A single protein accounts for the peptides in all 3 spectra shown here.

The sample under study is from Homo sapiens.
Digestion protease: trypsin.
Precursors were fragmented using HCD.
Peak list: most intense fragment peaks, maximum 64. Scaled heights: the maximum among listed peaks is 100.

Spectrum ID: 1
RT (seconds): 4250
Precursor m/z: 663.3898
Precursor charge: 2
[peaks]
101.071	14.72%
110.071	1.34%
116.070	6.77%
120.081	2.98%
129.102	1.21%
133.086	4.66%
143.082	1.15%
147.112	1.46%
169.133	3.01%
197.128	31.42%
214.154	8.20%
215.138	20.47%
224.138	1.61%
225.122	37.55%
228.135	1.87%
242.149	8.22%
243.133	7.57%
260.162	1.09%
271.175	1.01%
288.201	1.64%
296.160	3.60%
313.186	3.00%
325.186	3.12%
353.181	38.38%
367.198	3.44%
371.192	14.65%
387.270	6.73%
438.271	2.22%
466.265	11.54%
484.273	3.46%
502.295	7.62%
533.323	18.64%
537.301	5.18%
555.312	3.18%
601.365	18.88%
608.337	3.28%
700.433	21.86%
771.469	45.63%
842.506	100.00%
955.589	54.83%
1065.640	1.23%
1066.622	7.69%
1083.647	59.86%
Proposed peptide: (ac)-TVQIAAVVDVIR 99%
Explained peaks: Imm-Q (101.071), a1 (116.070), internal AA (143.082), internal QI-CO (214.154), a2 (215.138), b2-H2O (225.122), internal VQ (228.135), internal QI (242.149), b2 (243.133), y2-NH3 (271.175), y2 (288.201), internal QIA (313.186), b3-H2O (353.181), b3 (371.192), y3 (387.270), b4-H2O (466.265), b4 (484.273), y4 (502.295), y10-H2O^2+ (533.323), b5-H2O (537.301), b5 (555.312), y5 (601.365), b6-H2O (608.337), y6 (700.433), y7 (771.469), y8 (842.506), y9 (955.589), y10-H2O (1065.640), y10-NH3 (1066.622), y10 (1083.647)

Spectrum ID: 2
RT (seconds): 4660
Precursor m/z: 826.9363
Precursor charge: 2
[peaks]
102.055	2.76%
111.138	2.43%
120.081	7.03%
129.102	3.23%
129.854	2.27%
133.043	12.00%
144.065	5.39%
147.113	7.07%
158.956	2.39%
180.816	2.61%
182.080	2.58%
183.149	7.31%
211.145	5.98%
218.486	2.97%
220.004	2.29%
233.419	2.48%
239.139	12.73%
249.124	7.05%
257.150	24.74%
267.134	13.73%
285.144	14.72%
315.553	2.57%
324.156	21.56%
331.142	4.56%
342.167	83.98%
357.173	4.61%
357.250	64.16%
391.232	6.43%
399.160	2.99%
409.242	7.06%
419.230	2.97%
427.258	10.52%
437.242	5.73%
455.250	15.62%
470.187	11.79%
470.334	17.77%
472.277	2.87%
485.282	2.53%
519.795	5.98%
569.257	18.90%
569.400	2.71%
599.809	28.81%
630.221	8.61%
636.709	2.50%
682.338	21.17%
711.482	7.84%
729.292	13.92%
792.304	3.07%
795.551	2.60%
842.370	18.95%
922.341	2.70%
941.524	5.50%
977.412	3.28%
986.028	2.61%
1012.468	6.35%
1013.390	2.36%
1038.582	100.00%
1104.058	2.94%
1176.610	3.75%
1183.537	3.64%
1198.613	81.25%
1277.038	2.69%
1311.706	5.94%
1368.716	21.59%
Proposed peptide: (ac)-ELGIC(cam)PDDAAVIPIK 90%
Explained peaks: Imm-E (102.055), y1-H2O (129.102), Imm-C(cam) (133.043), a1 (144.065), y1 (147.113), internal IP-CO (183.149), internal IP (211.145), a2 (257.150), b2-H2O (267.134), b2 (285.144), b3-H2O (324.156), internal GIC(cam) (331.142), b3 (342.167), y3 (357.250), a4 (427.258), b4-H2O (437.242), b4 (455.250), internal PDDAA (470.187), y4 (470.334), y10^2+ (519.795), internal PDDAAV (569.257), y5 (569.400), y11^2+ (599.809), y7 (711.482), y9 (941.524), y10 (1038.582), b11 (1183.537), y11 (1198.613), y12 (1311.706), y13 (1368.716)

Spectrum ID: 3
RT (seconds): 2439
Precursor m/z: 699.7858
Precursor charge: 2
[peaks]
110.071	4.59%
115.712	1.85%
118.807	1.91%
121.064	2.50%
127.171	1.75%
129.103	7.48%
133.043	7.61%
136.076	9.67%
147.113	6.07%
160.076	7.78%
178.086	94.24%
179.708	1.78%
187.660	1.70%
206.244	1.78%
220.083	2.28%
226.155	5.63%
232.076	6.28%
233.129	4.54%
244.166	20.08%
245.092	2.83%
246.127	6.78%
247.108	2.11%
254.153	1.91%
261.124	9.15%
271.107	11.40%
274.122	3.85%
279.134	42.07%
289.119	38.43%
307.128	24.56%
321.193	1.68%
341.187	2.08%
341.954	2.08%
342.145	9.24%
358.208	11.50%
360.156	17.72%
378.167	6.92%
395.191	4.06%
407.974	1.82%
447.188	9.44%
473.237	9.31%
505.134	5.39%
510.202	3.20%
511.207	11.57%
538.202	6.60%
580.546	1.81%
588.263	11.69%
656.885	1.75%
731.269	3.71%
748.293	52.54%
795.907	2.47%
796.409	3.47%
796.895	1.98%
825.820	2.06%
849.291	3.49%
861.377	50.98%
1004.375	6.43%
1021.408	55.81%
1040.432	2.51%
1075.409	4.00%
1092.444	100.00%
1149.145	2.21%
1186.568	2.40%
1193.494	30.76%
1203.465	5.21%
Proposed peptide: (ac)-YTAC(cam)LC(cam)DDNPK 99%
Explained peaks: y1-H2O (129.103), Imm-C(cam) (133.043), Imm-Y (136.076), y1 (147.113), a1 (178.086), y2-H2O (226.155), internal AC(cam) (232.076), y2 (244.166), internal C(cam)L-CO (246.127), internal C(cam)L (274.122), a2 (279.134), b2-H2O (289.119), b2 (307.128), y3 (358.208), b3-H2O (360.156), b3 (378.167), y4 (473.237), internal C(cam)DDN (505.134), a4 (510.202), y8^2+ (511.207), b4 (538.202), y5 (588.263), y6-NH3 (731.269), y6 (748.293), y7 (861.377), y8-NH3 (1004.375), y8 (1021.408), y9-NH3 (1075.409), y9 (1092.444), y10 (1193.494)

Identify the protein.
Prolactin-inducible protein (PIP, P12273).

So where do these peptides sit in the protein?
YTACLCDDNPK (86-96), TVQIAAVVDVIR (107-118), ELGICPDDAAVIPIK (119-133).

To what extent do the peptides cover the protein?
The peptides cover 38 of the 146 residues, i.e. 26%.